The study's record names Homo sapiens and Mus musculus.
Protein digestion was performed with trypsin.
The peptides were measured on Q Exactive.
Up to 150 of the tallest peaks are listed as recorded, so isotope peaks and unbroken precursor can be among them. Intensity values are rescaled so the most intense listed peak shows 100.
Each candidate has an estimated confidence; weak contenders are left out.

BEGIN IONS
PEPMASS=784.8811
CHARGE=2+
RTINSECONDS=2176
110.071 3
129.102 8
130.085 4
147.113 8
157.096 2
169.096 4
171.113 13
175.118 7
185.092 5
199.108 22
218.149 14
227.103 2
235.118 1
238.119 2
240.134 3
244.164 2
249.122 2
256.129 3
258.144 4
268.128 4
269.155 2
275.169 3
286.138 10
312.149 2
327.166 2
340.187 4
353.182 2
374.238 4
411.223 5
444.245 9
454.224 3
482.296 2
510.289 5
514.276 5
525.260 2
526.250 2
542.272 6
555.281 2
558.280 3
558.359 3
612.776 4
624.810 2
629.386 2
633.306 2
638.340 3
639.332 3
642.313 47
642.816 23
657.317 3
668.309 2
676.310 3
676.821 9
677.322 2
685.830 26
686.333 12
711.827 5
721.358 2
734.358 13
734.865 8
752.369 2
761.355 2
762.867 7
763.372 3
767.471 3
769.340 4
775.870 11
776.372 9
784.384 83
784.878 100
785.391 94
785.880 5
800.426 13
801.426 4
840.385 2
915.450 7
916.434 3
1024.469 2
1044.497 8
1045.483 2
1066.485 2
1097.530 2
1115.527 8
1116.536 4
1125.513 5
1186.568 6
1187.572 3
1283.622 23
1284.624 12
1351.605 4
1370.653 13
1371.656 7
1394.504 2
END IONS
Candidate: TPSPAAEDAREPEAK (secure, 99%)
PTMs: none
Chemical formula: C65H105N19O26
Theoretical neutral mass: 1567.7478 Da
Precursor mass error: -0.1 ppm
Share of listed intensity explained: 64%
Cleavages seen: 11 of 14
From protein: Symplekin (SYMPK, Q92797)
Position in protein: 1257-1271
Neutral mass: 1567.748 Da
Order not shown by the fragments: A9-E11, P12-E13
Identified fragments: y1 147.113 | y2 218.149 | y4 444.245 | y7 800.426 | y8 915.450 | y9 1044.497 | y10 1115.527 | y11 1186.568 | y12 1283.622 | y12^2 642.313 | y13 1370.653 | y13^2 685.830 | y14^2 734.358 | b2 199.108 | b3 286.138 | b5 454.224 | b6 525.260 | b8 769.340 | b11 1125.513 | b13 1351.605 | b13^2 676.310 | b14^2 711.827 | y1-18 129.102 | y1-17 130.085 | y5-18 555.281 | y10-18 1097.530 | y12-18^2 633.306 | y13-18^2 676.821 | b3-18 268.128 | a2 171.113 | a3 258.144 | precursor-18^2 775.870 | precursor^2 784.878 | int. PS-28 157.096 | int. PA 169.096 | int. PS 185.092 | int. EP 227.103 | int. SPA-18 238.119 | int. PAA 240.134 | int. SPA 256.129 | int. SPAA 327.166 | int. PSPA 353.182 | y12^2 M+1 642.816 | y13-18^2 M+1 677.322 | y13^2 M+1 686.333 | y14^2 M+1 734.865 | precursor-18^2 M+1 776.372 | y7 M+1 801.426 | y10 M+1 1116.536 | y11 M+1 1187.572 | y12 M+1 1284.624 | y13 M+1 1371.656